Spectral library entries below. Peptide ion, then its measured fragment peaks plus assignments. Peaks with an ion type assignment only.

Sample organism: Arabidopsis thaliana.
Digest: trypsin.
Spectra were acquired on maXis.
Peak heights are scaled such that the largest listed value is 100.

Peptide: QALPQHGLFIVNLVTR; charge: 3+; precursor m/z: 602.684
[276.167]=24 <y2>
[313.186]=19 <b3>
[329.181]=26 <b6-H2O 2+>
[357.685]=43 <b7-H2O 2+>
[375.235]=32 <y3>
[414.227]=55 <b8-H2O 2+>
[634.878]=24 <y11 2+>
[701.430]=100 <y6>
[747.432]=28 <y13 2+>
[803.976]=27 <y14 2+>
[814.516]=52 <y7>
[827.446]=31 <b8-H2O>
[961.583]=51 <y8>
[975.513]=49 <b9-NH3>
Assignment confidence: secure, 99%